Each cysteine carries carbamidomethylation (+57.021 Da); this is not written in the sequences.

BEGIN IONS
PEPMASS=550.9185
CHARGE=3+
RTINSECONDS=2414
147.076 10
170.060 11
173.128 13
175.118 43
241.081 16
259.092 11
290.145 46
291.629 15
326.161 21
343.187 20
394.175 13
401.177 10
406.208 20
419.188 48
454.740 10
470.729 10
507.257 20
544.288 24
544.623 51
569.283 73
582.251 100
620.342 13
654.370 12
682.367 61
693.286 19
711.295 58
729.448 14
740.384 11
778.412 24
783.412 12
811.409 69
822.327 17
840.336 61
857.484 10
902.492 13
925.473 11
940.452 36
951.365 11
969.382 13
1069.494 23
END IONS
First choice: WRPELEEEYEDR - 99%
Share of listed intensity explained: 77% | Bond coverage: 9 of 11
Annotated peaks: 582.251 y4; 569.283 b4; 811.409 b6; 840.336 y6; 682.367 b5; 711.295 y5; 419.188 y3; 290.145 y2; 175.118 y1; 940.452 b7; 1069.494 b8; 326.161 b2-NH3; 343.187 b2; 406.208 b6 2+; 693.286 y5-H2O; 822.327 y6-H2O; 241.081 int(EE-H2O); 291.629 y4 2+; 969.382 y7; 783.412 a6; 654.370 a5; 951.365 y7-H2O; 259.092 int(EE); 470.729 b7 2+; 401.177 y3-H2O

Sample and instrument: The sample was sourced from Arabidopsis thaliana. Purified TPLATE complex crosslinked with DSSO in solution, reduced, alkylated, Trypsin/LysC digested; nanoLC on 50 cm μPAC C18 column, Orbitrap Fusion Lumos data-dependent acquisition with stepped HCD. Proteins were subjected to digestion with trypsin.